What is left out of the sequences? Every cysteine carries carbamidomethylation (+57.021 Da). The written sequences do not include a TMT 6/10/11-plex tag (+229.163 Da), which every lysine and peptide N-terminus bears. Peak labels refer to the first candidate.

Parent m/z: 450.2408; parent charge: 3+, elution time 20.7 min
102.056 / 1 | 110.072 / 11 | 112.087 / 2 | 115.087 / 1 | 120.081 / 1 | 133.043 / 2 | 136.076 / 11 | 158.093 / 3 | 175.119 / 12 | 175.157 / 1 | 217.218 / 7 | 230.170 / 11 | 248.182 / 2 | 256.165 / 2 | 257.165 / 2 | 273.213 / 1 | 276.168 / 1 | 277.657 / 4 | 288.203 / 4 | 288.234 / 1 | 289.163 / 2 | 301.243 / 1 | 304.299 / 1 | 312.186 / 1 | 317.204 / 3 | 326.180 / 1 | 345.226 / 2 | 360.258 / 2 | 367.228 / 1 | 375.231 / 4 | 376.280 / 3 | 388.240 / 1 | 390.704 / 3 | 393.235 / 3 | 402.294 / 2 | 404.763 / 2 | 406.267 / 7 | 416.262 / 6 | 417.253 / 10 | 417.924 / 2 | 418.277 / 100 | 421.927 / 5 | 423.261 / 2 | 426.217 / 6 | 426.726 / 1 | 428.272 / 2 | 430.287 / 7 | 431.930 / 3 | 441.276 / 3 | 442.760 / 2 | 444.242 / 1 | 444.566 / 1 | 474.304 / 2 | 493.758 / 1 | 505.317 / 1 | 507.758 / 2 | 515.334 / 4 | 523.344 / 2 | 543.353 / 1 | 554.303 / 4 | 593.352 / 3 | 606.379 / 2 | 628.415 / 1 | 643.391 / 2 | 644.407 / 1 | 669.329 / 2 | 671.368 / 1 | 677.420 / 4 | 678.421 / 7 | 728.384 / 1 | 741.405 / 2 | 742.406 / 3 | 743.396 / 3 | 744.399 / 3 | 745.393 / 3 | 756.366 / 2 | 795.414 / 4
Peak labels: {"E immonium": 102.056, "H immonium": 110.072, "R-NH3 immonium": 112.087, "Y immonium": 136.076, "y1-NH3": 158.093, "y1": 175.119, "whole tag": 230.170, "y4²⁺": 277.657, "y2": 288.203, "b1": 317.204, "a2": 402.294, "b2": 430.287, "precursor-H2O³⁺": 444.242, "precursor-NH3³⁺": 444.566, "y8-H2O²⁺": 507.758, "y4": 554.303, "b3": 593.352, "y5": 669.329, "y6": 756.366, "b5": 795.414}
Peptide: SLYSDHELR
Match confidence: 99%
Chemical formula: C56[13C]4H94N15[15N]O19 | Theoretical neutral mass: 1347.6986 Da | Precursor mass error: +1.5 ppm | Intensity explained: 27% | Measured neutral mass: 1347.701 Da | Stretches of unproven order: H6-E7

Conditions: Sample organism: Rattus norvegicus. Digestion of the proteins employed trypsin. Instrument: Q Exactive HF; fragmentation: HCD.